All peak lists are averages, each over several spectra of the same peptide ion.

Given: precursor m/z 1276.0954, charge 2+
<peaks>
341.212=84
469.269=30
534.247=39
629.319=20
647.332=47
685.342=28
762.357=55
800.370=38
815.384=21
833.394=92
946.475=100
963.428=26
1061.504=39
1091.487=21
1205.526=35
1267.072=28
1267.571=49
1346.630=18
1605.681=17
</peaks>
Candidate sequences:
- SFVEALDAIDN(+0.98)GINQYDTDQPPK (prob. 98%)
Theoretical neutral mass: 2550.1762 Da | Backbone bonds with an ion: 13 of 22 | Residues the ladder does not order: S1-A5, N11-I13, T18-D19, P21-K23
Fragment annotation: 341.212 y3, 469.269 y4, 534.247 b5, 629.319 b6-H2O, 647.332 b6, 685.342 y6, 762.357 b7, 800.370 y7, 815.384 b8-H2O, 833.394 b8, 946.475 b9, 963.428 y8, 1061.504 b10, 1091.487 y9, 1205.526 y10, 1267.072 precursor-H2O 2+, 1267.571 precursor-NH3 2+, 1346.630 b13, 1605.681 y14

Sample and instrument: Taxonomy: Zea mays. The method of fragmentation was CID.